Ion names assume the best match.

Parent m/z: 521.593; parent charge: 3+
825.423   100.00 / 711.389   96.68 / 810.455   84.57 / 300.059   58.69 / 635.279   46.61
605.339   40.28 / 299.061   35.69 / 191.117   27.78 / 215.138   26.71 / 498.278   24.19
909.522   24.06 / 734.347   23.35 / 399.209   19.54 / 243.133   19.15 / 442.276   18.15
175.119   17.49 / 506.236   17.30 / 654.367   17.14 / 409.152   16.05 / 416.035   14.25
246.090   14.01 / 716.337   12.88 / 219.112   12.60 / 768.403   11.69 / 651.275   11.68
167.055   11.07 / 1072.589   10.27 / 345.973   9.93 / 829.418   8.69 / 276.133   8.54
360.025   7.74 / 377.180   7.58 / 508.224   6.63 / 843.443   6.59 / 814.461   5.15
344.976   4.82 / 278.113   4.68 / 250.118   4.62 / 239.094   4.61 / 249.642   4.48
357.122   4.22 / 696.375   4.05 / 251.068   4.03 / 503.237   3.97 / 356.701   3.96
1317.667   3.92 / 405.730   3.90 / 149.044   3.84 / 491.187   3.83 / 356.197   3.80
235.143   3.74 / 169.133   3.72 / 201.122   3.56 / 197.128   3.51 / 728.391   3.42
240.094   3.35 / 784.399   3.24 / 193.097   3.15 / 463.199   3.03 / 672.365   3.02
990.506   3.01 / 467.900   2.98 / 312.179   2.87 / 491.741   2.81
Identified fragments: {"y5": 635.28, "y6": 734.35, "y1": 175.12, "y4": 506.24, "b6": 716.34, "b7": 829.42}
Leading candidate: [+57.0215]-VKEGMNIVEAMER (30%); else VK[+57.0215]EGMNIVEAMER (5%)
Too few site-determining ions to place the modification firmly.
Neutral mass: 1561.757 Da

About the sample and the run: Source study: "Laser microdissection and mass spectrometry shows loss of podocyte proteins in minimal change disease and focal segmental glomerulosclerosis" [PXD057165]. Organism: Homo sapiens. The sample: material: kidney glomeruli (laser-microdissected, FFPE biopsy); clinical group: control (time zero kidney transplant). Digestion protease: trypsin. Instrument: Q Exactive.